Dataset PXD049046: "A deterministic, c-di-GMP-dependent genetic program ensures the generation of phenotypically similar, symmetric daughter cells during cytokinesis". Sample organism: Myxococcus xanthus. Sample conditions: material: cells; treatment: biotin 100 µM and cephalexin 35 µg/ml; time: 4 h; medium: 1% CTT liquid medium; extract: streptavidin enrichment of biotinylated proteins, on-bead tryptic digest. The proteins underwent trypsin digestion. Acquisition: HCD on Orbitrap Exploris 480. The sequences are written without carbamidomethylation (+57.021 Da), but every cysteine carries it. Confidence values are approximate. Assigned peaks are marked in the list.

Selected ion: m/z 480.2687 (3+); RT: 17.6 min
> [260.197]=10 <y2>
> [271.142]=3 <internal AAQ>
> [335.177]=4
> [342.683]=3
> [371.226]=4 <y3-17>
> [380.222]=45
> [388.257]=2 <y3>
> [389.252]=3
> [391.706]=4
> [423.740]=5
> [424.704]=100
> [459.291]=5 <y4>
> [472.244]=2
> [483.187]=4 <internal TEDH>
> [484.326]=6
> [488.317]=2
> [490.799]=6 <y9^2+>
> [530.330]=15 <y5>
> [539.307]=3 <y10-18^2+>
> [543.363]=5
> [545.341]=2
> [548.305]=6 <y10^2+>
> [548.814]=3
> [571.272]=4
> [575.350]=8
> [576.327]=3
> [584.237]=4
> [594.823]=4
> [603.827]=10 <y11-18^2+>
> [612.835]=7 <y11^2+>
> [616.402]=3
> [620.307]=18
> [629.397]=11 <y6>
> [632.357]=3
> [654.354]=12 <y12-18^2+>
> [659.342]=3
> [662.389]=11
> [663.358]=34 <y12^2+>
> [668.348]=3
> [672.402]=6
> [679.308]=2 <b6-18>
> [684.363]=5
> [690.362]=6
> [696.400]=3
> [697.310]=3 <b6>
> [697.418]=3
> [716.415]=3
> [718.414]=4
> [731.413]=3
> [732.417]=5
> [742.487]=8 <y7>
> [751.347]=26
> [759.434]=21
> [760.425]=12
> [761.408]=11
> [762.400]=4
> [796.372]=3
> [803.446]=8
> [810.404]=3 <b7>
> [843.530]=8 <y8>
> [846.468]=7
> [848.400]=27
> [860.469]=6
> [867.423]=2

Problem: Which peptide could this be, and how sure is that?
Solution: LTEDHTLVAAQLK [firm]
Another precursor seems to contribute: ISPSSVLTR (2+, m/z 480.28): y3 389.252, y4 488.317, y5 575.350, y7 759.434, y8 846.468